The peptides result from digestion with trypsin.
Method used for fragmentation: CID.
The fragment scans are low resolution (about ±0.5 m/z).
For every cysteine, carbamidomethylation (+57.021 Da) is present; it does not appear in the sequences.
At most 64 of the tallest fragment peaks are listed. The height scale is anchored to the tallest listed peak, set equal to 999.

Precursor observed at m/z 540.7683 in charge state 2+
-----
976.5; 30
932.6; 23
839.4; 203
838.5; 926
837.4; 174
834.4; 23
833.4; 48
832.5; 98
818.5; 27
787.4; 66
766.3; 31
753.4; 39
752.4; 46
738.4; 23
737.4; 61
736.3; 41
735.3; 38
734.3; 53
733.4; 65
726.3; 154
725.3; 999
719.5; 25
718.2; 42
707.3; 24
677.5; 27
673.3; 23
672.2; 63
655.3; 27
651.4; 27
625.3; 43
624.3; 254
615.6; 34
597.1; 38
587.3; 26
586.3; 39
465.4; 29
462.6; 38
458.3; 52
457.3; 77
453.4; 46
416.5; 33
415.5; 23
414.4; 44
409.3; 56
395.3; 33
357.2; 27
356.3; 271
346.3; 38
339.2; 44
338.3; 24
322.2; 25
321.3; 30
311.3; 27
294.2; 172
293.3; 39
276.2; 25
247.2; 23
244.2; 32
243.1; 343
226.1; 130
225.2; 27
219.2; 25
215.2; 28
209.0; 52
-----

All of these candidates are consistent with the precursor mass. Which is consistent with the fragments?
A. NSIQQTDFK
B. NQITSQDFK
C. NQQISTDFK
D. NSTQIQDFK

B, i.e. NQITSQDFK. The number of matched b and y ions is 5 for A, 10 for B, 7 for C and 4 for D.

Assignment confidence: almost certain, 99%
Interpreted peaks:
a2	215.2
b2-H2O	225.2
b2-NH3	226.1
b2	243.1
y2-H2O	276.2
y2	294.2
b3-H2O	338.3
b3-NH3	339.2
b3	356.3
b3 iso1	357.2
y3	409.3
b4	457.3
y5	624.3
y5 iso1	625.3
b6-NH3	655.3
y6-H2O	707.3
y6	725.3
y6 iso1	726.3
b7	787.4
y7	838.5
y7 iso1	839.4